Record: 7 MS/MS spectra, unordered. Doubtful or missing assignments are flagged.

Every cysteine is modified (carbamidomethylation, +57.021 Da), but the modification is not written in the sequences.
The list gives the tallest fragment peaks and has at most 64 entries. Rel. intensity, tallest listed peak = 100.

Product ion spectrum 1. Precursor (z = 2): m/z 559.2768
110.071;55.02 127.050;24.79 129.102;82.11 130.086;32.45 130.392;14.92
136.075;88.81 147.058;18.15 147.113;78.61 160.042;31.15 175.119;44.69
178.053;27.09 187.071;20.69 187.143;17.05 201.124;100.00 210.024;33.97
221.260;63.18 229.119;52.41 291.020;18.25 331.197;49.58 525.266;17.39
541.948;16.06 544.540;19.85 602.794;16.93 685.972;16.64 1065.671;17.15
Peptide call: not identified

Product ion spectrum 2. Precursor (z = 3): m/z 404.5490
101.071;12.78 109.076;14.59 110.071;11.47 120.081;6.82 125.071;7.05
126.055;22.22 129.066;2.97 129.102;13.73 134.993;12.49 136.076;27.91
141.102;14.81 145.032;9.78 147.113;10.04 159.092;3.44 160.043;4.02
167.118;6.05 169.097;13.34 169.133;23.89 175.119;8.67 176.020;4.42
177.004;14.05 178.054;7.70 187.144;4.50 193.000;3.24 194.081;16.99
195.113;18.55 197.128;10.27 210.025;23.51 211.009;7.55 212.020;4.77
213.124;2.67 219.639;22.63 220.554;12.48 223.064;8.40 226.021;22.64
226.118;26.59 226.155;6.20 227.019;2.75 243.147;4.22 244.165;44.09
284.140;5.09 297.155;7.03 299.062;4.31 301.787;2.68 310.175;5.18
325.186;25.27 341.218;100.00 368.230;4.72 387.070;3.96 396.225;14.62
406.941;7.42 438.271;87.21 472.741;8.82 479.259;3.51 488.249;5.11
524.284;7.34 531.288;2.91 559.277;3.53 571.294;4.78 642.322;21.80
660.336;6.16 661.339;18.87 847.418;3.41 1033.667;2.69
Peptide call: APVPWHSVYR, probability 90%
Marked peaks: {"110.07": "immonium H", "136.08": "immonium Y", "141.10": "a2", "159.09": "immonium W", "169.10": "b2", "175.12": "y1", "472.74": "y7++", "524.28": "y4", "661.34": "y5", "847.42": "y6"}

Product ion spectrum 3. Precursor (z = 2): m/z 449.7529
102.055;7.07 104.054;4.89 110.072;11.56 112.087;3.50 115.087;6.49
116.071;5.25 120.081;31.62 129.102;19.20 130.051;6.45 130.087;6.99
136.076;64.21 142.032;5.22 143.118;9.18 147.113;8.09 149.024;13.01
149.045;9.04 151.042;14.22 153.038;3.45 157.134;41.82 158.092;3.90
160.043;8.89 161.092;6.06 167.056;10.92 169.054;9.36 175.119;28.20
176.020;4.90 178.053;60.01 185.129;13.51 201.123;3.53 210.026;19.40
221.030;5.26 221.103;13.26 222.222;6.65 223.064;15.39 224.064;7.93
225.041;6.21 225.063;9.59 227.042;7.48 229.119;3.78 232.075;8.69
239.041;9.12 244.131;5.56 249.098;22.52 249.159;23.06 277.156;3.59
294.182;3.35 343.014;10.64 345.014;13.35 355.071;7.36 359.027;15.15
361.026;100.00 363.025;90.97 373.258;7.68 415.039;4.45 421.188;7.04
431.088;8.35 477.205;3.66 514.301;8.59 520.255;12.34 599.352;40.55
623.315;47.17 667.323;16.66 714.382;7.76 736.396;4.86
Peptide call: ALDPEVVR, probability 55%
Marked peaks: {"102.06": "immonium E", "112.09": "immonium R-NH3", "157.13": "a2", "158.09": "y1-NH3", "175.12": "y1", "185.13": "b2", "373.26": "y3", "599.35": "y5", "714.38": "y6"}

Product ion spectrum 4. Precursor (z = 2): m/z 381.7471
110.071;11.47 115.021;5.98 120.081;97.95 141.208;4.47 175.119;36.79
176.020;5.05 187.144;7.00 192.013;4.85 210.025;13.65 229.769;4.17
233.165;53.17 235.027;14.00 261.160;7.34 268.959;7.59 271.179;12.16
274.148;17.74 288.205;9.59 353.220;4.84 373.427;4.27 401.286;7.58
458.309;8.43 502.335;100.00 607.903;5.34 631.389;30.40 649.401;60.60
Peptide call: unknown

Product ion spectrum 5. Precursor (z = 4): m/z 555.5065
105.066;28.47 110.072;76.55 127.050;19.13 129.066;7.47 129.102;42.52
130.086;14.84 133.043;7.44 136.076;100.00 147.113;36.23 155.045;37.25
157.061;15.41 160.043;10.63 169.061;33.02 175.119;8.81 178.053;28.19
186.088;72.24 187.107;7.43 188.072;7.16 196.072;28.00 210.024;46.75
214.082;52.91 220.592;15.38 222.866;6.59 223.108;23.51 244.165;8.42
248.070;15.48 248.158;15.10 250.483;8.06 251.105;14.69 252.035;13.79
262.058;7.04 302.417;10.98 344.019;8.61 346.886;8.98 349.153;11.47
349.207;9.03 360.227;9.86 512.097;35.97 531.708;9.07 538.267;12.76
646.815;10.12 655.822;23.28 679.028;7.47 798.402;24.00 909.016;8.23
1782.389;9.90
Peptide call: not identified

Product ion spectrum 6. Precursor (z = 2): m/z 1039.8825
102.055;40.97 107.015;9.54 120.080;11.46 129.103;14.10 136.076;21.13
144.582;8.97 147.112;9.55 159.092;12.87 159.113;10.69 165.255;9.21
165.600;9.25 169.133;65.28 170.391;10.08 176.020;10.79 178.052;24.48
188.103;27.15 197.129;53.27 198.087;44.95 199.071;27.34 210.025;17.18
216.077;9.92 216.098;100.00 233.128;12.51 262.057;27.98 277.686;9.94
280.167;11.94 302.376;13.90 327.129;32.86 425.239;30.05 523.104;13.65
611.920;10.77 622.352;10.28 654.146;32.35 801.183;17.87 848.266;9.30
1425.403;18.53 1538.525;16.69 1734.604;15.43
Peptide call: none found

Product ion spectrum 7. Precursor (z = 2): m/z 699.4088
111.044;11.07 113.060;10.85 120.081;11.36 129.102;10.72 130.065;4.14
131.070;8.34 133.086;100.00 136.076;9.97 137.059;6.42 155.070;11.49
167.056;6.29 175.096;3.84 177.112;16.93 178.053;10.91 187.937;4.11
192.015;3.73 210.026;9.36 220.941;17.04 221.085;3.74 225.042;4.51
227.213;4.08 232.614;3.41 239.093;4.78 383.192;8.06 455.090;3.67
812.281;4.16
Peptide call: no peptide assigned

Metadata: The proteins underwent trypsin digestion. Instrument for these spectra: Orbitrap Fusion. Charge deconvolution was applied to those fragments whose charge was readable.